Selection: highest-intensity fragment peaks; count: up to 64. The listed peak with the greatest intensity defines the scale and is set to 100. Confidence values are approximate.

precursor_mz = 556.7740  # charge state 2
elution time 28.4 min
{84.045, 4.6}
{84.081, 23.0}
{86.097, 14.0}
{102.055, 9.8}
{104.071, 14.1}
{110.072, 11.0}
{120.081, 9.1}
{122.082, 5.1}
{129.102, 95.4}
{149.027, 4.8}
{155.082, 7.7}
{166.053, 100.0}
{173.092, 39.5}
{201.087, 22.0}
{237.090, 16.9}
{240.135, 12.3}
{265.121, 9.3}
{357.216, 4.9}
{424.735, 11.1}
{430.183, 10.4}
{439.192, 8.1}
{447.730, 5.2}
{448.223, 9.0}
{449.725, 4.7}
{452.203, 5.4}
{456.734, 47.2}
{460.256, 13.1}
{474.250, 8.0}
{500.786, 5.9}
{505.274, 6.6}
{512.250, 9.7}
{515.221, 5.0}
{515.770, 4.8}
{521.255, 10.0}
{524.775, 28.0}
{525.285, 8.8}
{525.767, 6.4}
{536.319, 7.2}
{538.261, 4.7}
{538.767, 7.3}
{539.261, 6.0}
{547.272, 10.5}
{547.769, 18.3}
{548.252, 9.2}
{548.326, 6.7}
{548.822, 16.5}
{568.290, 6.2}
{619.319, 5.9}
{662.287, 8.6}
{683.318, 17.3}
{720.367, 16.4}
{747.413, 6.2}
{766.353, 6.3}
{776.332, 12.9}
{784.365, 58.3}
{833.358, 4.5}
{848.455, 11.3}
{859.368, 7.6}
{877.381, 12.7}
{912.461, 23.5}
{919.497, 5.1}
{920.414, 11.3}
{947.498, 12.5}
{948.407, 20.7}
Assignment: AEKTDRFVM[Oxidation] (firm, 99%)
PTMs: oxidation on M9; Elemental formula: C47H77N13O16S; Theoretical neutral mass: 1111.5332 Da; Bond coverage: 7 of 8; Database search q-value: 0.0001; Organism: Homo sapiens; Observed mass: 1111.533 Da; Order not fixed by the main ion series: R6-F7
Fragment assignments: 166.05 (y(1)); 784.37 (y(6)); 456.73 (y(7)^2+); 173.09 (a(2)); 524.78 (precursor-CH4SO^2+); 912.46 (y(7)); 84.08 (imm K-NH3); 201.09 (b(2)); 547.77 (precursor-H2O^2+); 683.32 (y(5)); 720.37 (y(6)-CH4SO); 947.50 (b(8)); 424.74 (y(7)-CH4SO^2+); 521.26 (y(8)^2+); 102.06 (imm E); 512.25 (y(8)-H2O^2+); 265.12 (y(2)); 120.08 (imm F); 448.22 (y(7)-NH3^2+); 474.25 (b(8)^2+); 766.35 (y(6)-H2O); 568.29 (y(4)); 619.32 (y(5)-CH4SO); 447.73 (y(7)-H2O^2+); 919.50 (a(8)); 84.05 (imm E-H2O)
Further peaks fit a co-eluting peptide: REDNFNTAM[Oxidation] (2+), giving 237.09 (y(2)); 515.22 (b(4)); 662.29 (b(5)); 776.33 (b(6)); 877.38 (b(7))

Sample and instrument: Taxonomy: Homo sapiens. Sample details: strain: HMy2.C1R transfected with HLA-B*40:02; material: B lymphoblastoid cells; extract: HLA class I-bound peptides (W6/32 immunoaffinity, acid elution). The peptides were not produced by a protease digestion step. Spectra were acquired by HCD fragmentation; the instrument was Q Exactive.